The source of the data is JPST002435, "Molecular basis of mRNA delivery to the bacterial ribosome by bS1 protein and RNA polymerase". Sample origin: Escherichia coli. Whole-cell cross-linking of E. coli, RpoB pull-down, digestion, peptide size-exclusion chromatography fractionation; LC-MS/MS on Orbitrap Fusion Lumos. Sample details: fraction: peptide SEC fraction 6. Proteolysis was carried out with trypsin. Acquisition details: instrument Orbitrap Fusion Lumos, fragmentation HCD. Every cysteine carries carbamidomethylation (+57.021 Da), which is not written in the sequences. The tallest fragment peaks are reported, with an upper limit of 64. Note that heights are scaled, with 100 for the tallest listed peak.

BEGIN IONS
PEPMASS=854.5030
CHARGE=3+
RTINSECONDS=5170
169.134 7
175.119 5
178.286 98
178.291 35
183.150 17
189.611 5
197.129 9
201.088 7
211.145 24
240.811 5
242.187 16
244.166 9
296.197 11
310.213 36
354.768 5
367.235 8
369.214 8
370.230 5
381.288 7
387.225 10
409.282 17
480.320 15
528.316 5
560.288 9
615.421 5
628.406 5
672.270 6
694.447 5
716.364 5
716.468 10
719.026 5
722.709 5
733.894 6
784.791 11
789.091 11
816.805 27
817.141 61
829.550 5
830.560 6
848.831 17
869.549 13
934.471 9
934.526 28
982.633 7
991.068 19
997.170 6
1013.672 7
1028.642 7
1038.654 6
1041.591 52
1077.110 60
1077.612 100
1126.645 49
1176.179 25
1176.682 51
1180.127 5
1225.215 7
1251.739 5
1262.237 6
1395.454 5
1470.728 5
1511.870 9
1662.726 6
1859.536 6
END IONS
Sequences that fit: {"LPVVATLNELSEEALIQILKE(me)PK": "90%"}
Modifications: methylation on E21; Monoisotopic mass: 2560.4728 Da; Precursor error: +5.6 ppm; Cleavages seen: 13 of 22; Protein match: ATP-dependent Clp protease ATP-binding subunit ClpX (clpX, P0A6H3); Protein's organism: Escherichia coli; Precursor neutral mass: 2560.487 Da; Stretches of unproven order: N8-L10, S11-L15, Q17-I18, L19-K20, P22-K23
Fragment annotation: 169.134 = int PV-CO, 183.150 = a2, 197.129 = int PV, 201.088 = int EA, 211.145 = b2, 242.187 = int LK, 244.166 = y2, 296.197 = int PVV, 310.213 = b3, 367.235 = int PVVA, 369.214 = y3-H2O, 381.288 = a4, 387.225 = y3, 409.282 = b4, 480.320 = b5, 628.406 = y5, 694.447 = b7, 816.805 = y22+++, 817.141 = y22+++ iso1, 848.831 = prec-NH3+++, 869.549 = y7, 934.526 = y16++, 982.633 = y8, 991.068 = y17++, 1041.591 = y18++, 1077.110 = y19++, 1077.612 = y19++ iso1, 1126.645 = y20++, 1176.179 = y21++, 1176.682 = y21++ iso1, 1511.870 = y13